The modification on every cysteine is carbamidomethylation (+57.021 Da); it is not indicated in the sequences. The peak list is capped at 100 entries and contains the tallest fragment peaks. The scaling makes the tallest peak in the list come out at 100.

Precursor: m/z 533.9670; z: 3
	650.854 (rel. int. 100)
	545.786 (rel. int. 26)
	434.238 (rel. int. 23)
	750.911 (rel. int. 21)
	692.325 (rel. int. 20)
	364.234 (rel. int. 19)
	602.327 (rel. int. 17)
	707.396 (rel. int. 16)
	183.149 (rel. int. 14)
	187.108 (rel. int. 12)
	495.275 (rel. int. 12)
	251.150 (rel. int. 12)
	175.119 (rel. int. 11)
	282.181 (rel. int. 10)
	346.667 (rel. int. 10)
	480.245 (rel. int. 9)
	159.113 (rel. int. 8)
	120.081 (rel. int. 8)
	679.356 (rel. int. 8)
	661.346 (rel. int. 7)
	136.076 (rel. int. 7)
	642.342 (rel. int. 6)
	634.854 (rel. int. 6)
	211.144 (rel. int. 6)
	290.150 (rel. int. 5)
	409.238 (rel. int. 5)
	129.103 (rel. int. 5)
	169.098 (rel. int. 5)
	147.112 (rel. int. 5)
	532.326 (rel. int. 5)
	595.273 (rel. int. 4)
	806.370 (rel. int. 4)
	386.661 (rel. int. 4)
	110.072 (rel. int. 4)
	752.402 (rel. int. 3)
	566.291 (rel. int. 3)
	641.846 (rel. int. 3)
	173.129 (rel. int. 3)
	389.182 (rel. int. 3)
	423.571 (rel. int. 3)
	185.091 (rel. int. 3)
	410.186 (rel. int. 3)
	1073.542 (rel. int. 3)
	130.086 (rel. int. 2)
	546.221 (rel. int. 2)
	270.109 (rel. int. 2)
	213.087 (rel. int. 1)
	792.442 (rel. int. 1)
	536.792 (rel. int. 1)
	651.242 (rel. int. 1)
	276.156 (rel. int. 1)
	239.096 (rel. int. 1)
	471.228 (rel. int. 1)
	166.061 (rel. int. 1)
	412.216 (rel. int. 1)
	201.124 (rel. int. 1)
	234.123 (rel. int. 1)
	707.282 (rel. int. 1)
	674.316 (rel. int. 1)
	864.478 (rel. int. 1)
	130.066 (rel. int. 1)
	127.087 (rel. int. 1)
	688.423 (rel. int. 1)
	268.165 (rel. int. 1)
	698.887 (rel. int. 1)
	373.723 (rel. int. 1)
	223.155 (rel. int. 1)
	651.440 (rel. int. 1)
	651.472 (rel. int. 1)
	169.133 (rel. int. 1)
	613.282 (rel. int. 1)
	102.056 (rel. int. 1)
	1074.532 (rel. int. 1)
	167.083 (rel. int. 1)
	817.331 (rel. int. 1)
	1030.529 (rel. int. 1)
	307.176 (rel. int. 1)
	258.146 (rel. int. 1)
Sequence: VSLPLGSEERPFLR 99%
PTMs: none
Molecular formula: C72H118N20O21
Calculated monoisotopic mass: 1598.8780 Da
Matched intensity: 61%
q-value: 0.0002
Protein's organism: Macaca mulatta
Residues whose order the peaks leave open: G6-E8, P11-L13
Identified fragments:
- 102.056: Imm-E
- 120.081: Imm-F
- 159.113: a2
- 169.098: b2-H2O
- 173.129: int. SL-CO
- 175.119: y1
- 183.149: int. LP-CO
- 187.108: b2
- 201.124: int. SL
- 211.144: int. LP
- 258.146: int. LGS
- 268.165: int. PLG
- 282.181: b3-H2O
- 409.238: y6^2
- 434.238: y11^3
- 532.326: y4
- 545.786: y9^2
- 602.327: y10^2
- 613.282: int. PLGSEE
- 641.846: y11-H2O^2
- 642.342: y11-NH3^2
- 650.854: y11^2
- 688.423: y5
- 698.887: y12-NH3^2
- 707.396: y12^2
- 750.911: y13^2
- 1073.542: y9-NH3
Looks chimeric with: IHIMPSLNPDGFEK, 3+, precursor 533.27. Ions: y1 147.112, b2 251.150, y2 276.156, b3 364.234, y4 480.245, b4 495.275, y5 595.273, b6 679.356, y6 692.325, b7 792.442, y7 806.370

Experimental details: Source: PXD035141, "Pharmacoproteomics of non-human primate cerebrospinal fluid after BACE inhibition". Sample: Macaca mulatta. Conditions of this sample: material: cerebrospinal fluid. Proteolysis: trypsin. Note that the data were acquired on Q Exactive with HCD fragmentation.